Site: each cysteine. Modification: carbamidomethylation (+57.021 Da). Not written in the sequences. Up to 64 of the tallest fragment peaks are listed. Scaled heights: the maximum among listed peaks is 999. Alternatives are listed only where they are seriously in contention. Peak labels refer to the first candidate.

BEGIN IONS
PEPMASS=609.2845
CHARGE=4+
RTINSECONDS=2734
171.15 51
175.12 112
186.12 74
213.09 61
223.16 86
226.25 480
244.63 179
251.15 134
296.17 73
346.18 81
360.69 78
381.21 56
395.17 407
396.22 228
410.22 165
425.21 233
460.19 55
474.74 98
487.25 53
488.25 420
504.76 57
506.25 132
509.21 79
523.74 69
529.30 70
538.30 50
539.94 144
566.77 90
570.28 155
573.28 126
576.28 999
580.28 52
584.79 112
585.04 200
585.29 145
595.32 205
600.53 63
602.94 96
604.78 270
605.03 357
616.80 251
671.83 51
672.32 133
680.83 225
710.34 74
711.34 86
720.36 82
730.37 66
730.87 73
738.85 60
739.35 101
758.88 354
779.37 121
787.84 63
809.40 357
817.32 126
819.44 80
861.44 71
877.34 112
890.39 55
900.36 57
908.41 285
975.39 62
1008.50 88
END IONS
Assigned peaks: {"175.12": "y1 +R", "488.25": "y4 +PSE", "244.63": "y4 2+", "861.44": "y8", "1008.50": "y9 +F", "504.76": "y9 2+", "573.28": "y10 2+ +H", "616.80": "y11 2+ +S", "680.83": "y12 2+ +Q", "730.37": "y13 2+ +V", "487.25": "y13 3+", "758.88": "y14 2+ +G", "506.25": "y14 3+", "809.40": "y15 2+ +T", "539.94": "y15 3+", "711.34": "y19 3+", "817.32": "b7", "975.39": "b9 +TG", "671.83": "y12-H2O 2+", "672.32": "y12-NH3 2+", "509.21": "b5-H3PO4", "900.36": "b8-H2O", "584.79": "precursor-H3PO4 4+", "604.78": "precursor-H2O 4+", "605.03": "precursor-NH3 4+", "186.12": "internal GK", "585.04": "precursor-H3PO4 4+ isotope", "585.29": "precursor-H3PO4 4+ 2nd isotope", "730.87": "y13 2+ isotope"}
Ranked matches:
1) SSQHS(+79.97)PLTGVQSHFSTGKPSER (likely)
2) SS(+79.97)QHSPLTGVQSHFSTGKPSER (unlikely)
3) S(+79.97)SQHSPLTGVQSHFSTGKPSER (unlikely)
Precursor neutral mass: 2433.109 Da

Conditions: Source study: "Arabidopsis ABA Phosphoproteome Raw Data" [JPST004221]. Sample origin: Arabidopsis thaliana. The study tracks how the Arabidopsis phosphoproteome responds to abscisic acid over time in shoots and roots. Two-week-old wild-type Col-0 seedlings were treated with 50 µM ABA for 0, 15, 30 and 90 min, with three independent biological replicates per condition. Sample conditions: strain: Col-0; genotype: wild type; material: root; treatment: abscisic acid (ABA); dose: 50 µM; time: 0 min; extract: phosphopeptide enrichment (HAMMOC). Peptides were generated by digestion with trypsin. Instrument: Q Exactive; fragmentation: HCD.